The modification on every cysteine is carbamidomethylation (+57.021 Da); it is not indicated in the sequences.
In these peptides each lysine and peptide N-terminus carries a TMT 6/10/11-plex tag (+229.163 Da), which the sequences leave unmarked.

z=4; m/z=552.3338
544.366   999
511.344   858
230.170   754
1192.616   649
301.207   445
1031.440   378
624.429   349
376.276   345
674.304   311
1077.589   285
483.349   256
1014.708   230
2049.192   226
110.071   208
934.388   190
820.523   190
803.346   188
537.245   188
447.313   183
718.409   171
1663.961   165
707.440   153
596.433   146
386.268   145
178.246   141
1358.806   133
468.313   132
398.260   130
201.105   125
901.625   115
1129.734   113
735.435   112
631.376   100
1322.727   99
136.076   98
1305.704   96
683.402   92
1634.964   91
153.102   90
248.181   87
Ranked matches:
- RVYSLNDDLKPAK (high, 99%)
Modifications: only the fixed ones
Theoretical neutral mass: 2205.3090 Da
Mass error: -1.3 ppm
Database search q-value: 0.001
From protein: Complement C5 (C5, P01031)
Position in protein: 144-156
Organism: Homo sapiens
Marked peaks:
y3 544.366
intact tag 230.170
b8 1192.616
y1 376.276
b7 1077.589
y5 1014.708
y2 447.313
b4-NH3 718.409
a4 707.440
b1 386.268
y8 1358.806
b2-NH3 468.313
y4 901.625
y6 1129.734
b4 735.435
b3-NH3 631.376
immonium Y 136.076
b9 1305.704

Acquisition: Organism(s): Homo sapiens. Sample details: material: secretome (cell culture supernatant). Digest: trypsin. MS/MS acquired on Q Exactive.